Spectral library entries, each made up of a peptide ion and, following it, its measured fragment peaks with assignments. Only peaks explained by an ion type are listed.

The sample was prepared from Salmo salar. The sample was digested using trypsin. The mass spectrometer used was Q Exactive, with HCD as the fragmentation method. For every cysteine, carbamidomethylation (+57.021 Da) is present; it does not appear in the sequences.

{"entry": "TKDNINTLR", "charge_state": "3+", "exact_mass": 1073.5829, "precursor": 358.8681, "mz": [112.087,158.093,175.119,230.078,230.149,271.176,288.202,327.166,345.177,389.251,441.209,442.191,459.220,485.286,486.267,503.293], "h": [12,20,100,20,24,10,40,15,13,72,11,27,48,24,62,91], "ion": ["Imm-R-NH3","y(1)-NH3","y(1)","int(DN)","b(2)","y(2)-NH3","y(2)","b(3)-H2O","b(3)","y(3)","b(4)-H2O","b(4)-NH3","b(4)","y(4)-H2O","y(4)-NH3","y(4)"]}
Estimated probability: 0.99